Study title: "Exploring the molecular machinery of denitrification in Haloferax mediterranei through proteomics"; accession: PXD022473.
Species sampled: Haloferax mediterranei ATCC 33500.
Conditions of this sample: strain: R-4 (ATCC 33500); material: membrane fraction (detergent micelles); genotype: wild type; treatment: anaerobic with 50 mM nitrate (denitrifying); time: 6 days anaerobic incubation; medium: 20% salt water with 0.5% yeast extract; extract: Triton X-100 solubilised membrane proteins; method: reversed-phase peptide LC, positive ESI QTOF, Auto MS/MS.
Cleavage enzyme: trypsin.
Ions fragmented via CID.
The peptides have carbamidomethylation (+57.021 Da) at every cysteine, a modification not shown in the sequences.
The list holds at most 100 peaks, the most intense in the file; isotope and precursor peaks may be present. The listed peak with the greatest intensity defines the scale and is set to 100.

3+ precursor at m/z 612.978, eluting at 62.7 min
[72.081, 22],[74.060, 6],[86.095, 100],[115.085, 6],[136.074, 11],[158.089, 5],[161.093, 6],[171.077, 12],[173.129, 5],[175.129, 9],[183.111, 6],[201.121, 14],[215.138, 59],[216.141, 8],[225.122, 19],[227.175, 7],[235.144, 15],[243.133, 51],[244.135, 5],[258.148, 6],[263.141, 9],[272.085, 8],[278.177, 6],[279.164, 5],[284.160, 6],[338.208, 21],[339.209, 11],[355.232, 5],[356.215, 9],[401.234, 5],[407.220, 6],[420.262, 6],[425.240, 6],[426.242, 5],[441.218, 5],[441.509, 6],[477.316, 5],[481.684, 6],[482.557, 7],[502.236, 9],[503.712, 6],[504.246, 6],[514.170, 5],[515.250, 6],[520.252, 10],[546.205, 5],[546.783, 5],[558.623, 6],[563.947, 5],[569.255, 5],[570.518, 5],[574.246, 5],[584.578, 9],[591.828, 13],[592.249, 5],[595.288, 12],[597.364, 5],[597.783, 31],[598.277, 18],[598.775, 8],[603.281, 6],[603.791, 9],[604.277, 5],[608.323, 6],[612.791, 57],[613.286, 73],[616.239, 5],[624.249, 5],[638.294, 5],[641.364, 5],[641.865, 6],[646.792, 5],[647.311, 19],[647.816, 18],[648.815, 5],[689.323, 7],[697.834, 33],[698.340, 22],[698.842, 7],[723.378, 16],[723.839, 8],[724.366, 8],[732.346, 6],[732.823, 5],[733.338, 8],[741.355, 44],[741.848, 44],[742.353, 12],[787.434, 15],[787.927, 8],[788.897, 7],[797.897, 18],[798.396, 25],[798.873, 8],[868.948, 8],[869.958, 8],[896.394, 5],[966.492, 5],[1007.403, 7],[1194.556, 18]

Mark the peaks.
y(4) (638.294), y(6) (896.394), y(9) (1194.556), y(9)++ (597.783), y(10)++ (647.311), y(11)++ (697.834), y(12)++ (741.355), y(13)++ (797.897), b(2) (243.133), b(3) (356.215), y(1)-NH3 (158.089), y(7)-NH3 (1007.403), y(7)-H2O++ (503.712), y(11)-NH3++ (689.323), y(12)-H2O++ (732.346), y(13)-H2O++ (788.897), b(2)-H2O (225.122), b(3)-H2O (338.208), b(4)-H2O (425.240), a(2) (215.138), int LS-CO (173.129), int LS-H2O (183.111), int LS (201.121), int LL (227.175), V immonium (72.081), T immonium (74.060), L/I immonium (86.095), Y immonium (136.074), a(2) iso1 (216.141), b(2) iso1 (244.135), b(3)-H2O iso1 (339.209), y(10)++ iso1 (647.816), y(11)++ iso1 (698.340), y(11)++ iso2 (698.842), y(13)++ iso1 (798.396)

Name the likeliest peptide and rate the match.
ELLSTVGLQEEHYYR (prob. 0.99)